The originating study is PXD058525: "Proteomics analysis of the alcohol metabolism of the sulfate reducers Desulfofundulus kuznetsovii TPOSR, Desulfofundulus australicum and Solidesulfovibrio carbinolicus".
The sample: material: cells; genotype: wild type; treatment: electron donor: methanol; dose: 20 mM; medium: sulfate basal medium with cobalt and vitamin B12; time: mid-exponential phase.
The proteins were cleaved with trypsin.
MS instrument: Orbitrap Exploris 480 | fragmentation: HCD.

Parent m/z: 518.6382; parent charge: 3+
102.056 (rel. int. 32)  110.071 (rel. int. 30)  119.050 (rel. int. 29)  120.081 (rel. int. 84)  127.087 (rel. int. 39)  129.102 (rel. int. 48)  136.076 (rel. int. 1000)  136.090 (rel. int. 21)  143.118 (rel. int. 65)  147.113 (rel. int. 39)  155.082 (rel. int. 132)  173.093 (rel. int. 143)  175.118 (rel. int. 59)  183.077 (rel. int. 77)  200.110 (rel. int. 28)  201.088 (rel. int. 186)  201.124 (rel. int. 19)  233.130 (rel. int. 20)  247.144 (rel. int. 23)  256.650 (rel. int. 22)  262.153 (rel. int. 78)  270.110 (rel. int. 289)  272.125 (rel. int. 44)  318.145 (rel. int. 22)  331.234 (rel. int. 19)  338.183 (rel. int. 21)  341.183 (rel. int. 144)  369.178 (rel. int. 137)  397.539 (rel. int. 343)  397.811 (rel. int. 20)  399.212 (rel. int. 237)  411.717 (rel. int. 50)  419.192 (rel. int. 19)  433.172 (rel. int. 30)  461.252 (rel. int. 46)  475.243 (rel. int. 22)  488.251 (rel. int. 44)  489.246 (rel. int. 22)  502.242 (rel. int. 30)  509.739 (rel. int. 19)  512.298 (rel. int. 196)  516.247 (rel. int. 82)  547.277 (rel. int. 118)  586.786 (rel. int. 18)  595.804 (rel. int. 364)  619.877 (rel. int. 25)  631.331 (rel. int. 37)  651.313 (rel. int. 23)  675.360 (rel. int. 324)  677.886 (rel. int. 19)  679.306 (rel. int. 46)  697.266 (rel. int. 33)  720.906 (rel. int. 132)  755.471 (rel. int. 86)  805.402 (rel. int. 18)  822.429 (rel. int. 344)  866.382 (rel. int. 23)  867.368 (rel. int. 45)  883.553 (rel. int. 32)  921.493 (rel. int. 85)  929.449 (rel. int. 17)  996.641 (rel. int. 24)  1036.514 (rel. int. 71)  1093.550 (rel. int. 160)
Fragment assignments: y1 +K = 147.113, y3 +AL = 331.234, y7 = 755.471, y8 +K = 883.553, y9 +I = 996.641, y11(2+) +NQ = 619.877, y13(2+) +SD = 720.906, b2 +LS = 201.124, y1-18 = 129.102
Best hit: LSDNQIKPVIDALK
Confidence: probable, 90%
Chemical formula: C69H120N18O22 | Theoretical neutral mass: 1552.8825 Da | Mass error: +6.6 ppm | Intensity explained: 7% | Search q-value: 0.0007 | Source protein: Methyl-accepting chemotaxis protein (C3Y92_15745, A0A4P6HPI9) | Order not fixed by the main ion series: N4-Q5, P8-D11, A12-L13